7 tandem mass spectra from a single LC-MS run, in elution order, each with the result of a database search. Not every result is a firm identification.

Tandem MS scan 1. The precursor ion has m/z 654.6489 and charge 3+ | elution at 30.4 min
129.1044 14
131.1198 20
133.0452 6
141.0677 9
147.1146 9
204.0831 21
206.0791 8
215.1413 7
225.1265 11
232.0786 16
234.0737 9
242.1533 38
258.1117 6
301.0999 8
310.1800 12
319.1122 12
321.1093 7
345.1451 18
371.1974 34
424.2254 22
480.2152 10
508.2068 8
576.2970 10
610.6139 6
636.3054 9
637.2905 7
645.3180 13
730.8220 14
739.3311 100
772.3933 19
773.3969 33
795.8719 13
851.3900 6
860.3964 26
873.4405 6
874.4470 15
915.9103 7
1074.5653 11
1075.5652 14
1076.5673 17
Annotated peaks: y1 +K (147.1146) | y12^2+ (739.3311) | y13^2+ +I (795.8719) | y14^2+ +E (860.3964) | b2 +LQ (242.1533) | b3 +E (371.1974) | y1-H2O (129.1044) | y12-NH3^2+ (730.8220) | y14-H2O^2+ (851.3900) | y15-NH3^2+ (915.9103) | b2-NH3 (225.1265) | internal ETN (345.1451) | imm(C(cam)) (133.0452)
Top hit: LQEIPSC(+57.02)ETNREDNQK isolated at M+1
Conf.: good
Next best: -

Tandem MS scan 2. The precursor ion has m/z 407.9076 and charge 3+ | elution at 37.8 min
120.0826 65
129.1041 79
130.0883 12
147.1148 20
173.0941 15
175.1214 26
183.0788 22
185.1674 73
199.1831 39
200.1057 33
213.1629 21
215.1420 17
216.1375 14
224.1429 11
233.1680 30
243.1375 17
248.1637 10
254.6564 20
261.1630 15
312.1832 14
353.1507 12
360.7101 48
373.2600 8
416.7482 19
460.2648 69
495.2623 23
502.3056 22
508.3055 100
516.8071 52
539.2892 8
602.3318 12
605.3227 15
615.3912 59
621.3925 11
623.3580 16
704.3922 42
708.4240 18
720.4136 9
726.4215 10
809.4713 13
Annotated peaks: y1 +K (147.1148) | y4 +FTI (508.3055) | y4^2+ (254.6564) | y5 +I (621.3925) | y6 +S (708.4240) | y1-NH3 (130.0883) | b5-H2O (495.2623) | imm(F) (120.0826)
Top hit: IGLNDSIFTIK isolated at M+1
Conf.: fair
Next best: -

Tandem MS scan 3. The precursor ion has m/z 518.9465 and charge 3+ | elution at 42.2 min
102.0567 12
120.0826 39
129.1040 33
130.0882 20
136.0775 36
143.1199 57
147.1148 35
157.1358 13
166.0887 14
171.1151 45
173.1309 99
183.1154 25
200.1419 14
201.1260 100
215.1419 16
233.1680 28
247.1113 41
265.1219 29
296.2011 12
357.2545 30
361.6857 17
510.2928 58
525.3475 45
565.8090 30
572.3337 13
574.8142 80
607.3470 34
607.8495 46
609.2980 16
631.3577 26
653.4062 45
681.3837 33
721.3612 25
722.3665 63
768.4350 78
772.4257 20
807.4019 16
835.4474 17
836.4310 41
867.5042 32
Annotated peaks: y1 +K (147.1148) | y9^2+ (510.2928) | y10^2+ +E (574.8142) | y11^2+ +I (631.3577) | y1-NH3 (130.0882) | y10-H2O^2+ (565.8090) | a1 (102.0567) | a2 (265.1219) | imm(F) (120.0826) | imm(Y) (136.0775)
Top hit: EYIESAVRPFNTK isolated at M+1
Conf.: fair
Next best: -

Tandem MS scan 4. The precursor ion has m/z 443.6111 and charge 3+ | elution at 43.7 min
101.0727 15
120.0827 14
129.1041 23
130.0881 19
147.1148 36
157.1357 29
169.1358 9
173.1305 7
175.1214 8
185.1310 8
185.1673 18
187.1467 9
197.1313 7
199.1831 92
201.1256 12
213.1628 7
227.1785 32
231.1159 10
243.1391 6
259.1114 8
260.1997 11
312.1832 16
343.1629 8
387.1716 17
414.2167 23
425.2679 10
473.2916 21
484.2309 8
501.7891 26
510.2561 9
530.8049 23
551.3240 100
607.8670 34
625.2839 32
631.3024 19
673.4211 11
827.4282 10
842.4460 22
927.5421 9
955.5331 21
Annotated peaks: y1 +K (147.1148) | y2 +I (260.1997) | y9^2+ (501.7891) | y10^2+ +V (551.3240) | y11^2+ +L (607.8670) | b2 +LL (227.1785) | y1-H2O (129.1041) | y1-NH3 (130.0881) | a2 (199.1831) | internal AI-CO (157.1357) | internal AI (185.1310) | internal LV-CO (185.1673) | internal LV (213.1628)
Top hit: LLVLDRETGAIK isolated at M+1
Conf.: good
Next best: -

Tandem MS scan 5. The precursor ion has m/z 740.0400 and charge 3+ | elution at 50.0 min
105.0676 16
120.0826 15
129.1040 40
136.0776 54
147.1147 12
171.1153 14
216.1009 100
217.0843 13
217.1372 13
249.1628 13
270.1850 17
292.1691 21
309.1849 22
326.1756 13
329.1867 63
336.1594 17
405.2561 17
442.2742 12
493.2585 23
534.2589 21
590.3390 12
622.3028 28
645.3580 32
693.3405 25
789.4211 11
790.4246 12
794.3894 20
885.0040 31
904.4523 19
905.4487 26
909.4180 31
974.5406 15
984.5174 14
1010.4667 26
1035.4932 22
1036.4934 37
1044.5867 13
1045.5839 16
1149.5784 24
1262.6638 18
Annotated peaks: y4 (493.2585) | y5 +E (622.3028) | y6 +A (693.3405) | y7 +T (794.3894) | y8 +D (909.4180) | y9 +T (1010.4667) | b2 +YK (292.1691) | b3 +I (405.2561) | b9 (1044.5867) | internal PEV (326.1756) | imm(F) (120.0826) | imm(Y) (136.0776) | b9 13C (1045.5839)
Top hit: YKIPEVVTNYTDTAEFNGR isolated at M+1
Conf.: fair
Next best: YKIPEVVTN(+0.98)YTDTAEFNGR (speculative)

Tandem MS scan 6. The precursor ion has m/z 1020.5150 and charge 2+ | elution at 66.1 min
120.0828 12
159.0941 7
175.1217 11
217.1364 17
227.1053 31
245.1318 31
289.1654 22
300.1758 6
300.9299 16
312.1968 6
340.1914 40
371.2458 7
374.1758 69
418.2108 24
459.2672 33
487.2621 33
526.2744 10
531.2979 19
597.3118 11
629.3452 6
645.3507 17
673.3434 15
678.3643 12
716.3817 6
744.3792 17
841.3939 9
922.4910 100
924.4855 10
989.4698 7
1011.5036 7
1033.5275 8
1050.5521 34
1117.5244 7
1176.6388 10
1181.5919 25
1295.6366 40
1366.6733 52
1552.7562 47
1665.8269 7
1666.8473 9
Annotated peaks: y1 +R (175.1217) | y2 +N (289.1654) | y3 +E (418.2108) | y4 +I (531.2979) | y5 +F (678.3643) | y7 +PF (922.4910) | y8 +Q (1050.5521) | y9 +M (1181.5919) | y10 +N (1295.6366) | y11 +A (1366.6733) | y12 +W (1552.7562) | y13 +I (1665.8269) | b2 +FP (245.1318) | b3 +E (374.1758) | b4 +I (487.2621) | b5 +W (673.3434) | b6 +A (744.3792) | b8 +NM (989.4698) | b9 +Q (1117.5244) | y8-NH3 (1033.5275) | b7-NH3 (841.3939) | a2 (217.1364) | a4 (459.2672) | a5 (645.3507) | a6 (716.3817) | p-NH3^2+ (1011.5036) | internal PE (227.1053) | internal IW (300.1758) | internal PEI (340.1914) | internal PEIW (526.2744) | internal PEIWA (597.3118) | imm(F) (120.0828) | imm(W) (159.0941)
Top hit: FPEIWANMQPFFIENR isolated at M+1
Conf.: firm
Next best: -

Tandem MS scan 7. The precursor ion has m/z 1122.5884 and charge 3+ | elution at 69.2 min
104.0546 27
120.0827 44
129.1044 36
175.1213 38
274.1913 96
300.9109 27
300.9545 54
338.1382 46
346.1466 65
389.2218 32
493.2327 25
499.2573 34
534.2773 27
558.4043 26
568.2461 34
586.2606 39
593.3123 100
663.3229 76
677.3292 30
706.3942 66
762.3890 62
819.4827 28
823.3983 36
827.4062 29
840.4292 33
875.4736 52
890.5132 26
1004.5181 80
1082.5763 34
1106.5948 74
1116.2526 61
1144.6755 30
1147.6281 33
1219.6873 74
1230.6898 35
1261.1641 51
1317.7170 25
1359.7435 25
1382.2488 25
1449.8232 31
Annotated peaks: y5 (558.4043) | y10 (1144.6755) | y19^2+ (1082.5763) | y22^2+ +DIE (1261.1641) | y23^2+ +I (1317.7170) | y1-H2O (129.1044) | b3-NH3 (338.1382) | b5-NH3 (586.2606) | b7-NH3 (827.4062) | p-H2O^3+ (1116.2526) | imm(F) (120.0827)
Top hit: QPEFTQIDIETSFLEAEEIQDLTEGLLKK isolated at M+1
Conf.: tentative
Next best: Q(+0.98)PEFTQIDIETSFLEAEEIQDLTEGLLKK (speculative)

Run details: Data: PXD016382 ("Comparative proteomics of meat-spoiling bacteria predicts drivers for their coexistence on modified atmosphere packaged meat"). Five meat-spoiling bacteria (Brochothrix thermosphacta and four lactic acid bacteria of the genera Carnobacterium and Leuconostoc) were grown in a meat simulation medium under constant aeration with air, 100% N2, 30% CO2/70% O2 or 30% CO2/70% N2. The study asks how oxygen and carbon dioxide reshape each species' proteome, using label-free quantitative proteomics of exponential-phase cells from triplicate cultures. The sample: material: bacterial cells; medium: meat simulation medium; time: exponential growth phase. Protein digestion was performed with trypsin. Spectra were acquired by HCD fragmentation; the instrument was Q Exactive HF-X.